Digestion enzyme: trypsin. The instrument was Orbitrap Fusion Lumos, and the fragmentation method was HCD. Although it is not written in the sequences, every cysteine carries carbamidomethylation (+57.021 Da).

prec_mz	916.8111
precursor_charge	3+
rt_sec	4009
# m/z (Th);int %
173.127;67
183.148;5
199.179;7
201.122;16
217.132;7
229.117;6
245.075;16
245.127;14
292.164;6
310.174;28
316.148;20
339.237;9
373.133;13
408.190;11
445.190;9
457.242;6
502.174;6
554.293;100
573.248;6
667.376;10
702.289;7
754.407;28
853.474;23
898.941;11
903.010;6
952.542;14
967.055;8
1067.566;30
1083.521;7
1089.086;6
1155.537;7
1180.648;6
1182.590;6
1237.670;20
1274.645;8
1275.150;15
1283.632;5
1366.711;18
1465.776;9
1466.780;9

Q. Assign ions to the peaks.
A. 310.17 y2+ +YK; 457.24 y3+ +F; 554.29 y4+ +P; 667.38 y5+ +L; 754.41 y6+ +S; 853.47 y7+ +V; 952.54 y8+ +V; 1067.57 y9+ +D; 1180.65 y10+ +I; 1237.67 y11+ +G; 1366.71 y12+ +E; 1465.78 y13+ +V; 1274.65 y22++; 201.12 b2+ +SI; 316.15 b3+ +D; 445.19 b4+ +E; 573.25 b5+ +Q; 702.29 b6+ +E; 1155.54 b10+; 1283.63 b11+ +K; 898.94 b16++; 292.16 y2-H2O+; 173.13 a2+; 217.13 int PF-CO; 229.12 int ID; 245.08 int DE; 245.13 int PF; 339.24 int KPL; 373.13 int DEQ; 408.19 int PFY; 502.17 int DEQE; 1275.15 y22++ iso1; 1466.78 y13+ iso1

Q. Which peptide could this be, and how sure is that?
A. SIDEQEDKPLKVEGIDVVSLPFYK
Probability: 99%

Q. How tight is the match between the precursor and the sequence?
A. The deviation from the calculated m/z of 916.8163 is -5.6 ppm.

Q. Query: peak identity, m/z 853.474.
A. You are looking at y7+ at m/z 853.474, which corresponds to the last 7 residues (VSLPFYK), charge 1+.

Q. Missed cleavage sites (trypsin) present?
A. 1 found, after K11.

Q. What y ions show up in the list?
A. y2, y3, y4, y5, y6, y7, y8, y9, y10, y11, y12, y13 and y22.